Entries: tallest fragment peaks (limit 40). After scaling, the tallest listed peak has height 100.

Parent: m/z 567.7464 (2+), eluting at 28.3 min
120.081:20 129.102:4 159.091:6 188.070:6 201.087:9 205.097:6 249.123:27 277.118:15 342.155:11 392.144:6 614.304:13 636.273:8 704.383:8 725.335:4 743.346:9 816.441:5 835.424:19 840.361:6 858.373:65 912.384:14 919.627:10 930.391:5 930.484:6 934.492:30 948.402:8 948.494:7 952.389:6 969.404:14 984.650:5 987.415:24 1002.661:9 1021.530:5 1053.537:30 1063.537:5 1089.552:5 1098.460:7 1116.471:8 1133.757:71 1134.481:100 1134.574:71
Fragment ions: 205.097 is y1 +W, 342.155 is y2 +H, 614.304 is y5 +SGK, 743.346 is y6 +E, 858.373 is y7 +D, 987.415 is y8 +E, 277.118 is b2 +FE, 392.144 is b3 +D, 930.391 is b8, 725.335 is y6-H2O, 840.361 is y7-H2O, 969.404 is y8-H2O, 912.384 is b8-H2O, 249.123 is a2, 1134.481 is precursor, 120.081 is imm(F), 159.091 is imm(W)
Possible sequences:
1. FEDESGKHW, probability 99%
Mods: none
Theoretical neutral mass: 1133.4778 Da
Precursor error: +0.4 ppm
Share of listed intensity explained: 50%
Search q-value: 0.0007
Protein match: D-aminoacyl-tRNA deacylase 1 (DTD1, Q8TEA8)
Position in protein: 55-63
Species: Homo sapiens
Order not shown by the fragments: S5-K7

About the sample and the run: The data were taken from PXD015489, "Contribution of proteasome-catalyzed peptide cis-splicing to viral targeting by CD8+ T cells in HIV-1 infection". The analysed material came from Homo sapiens. Experimental condition: strain: C8166; material: T cell line cells; treatment: uninfected; extract: HLA class I-bound peptides (W6/32 immunoprecipitation). The experiment did not involve protease digestion of the sample. Note that the instrument was Orbitrap Fusion Lumos.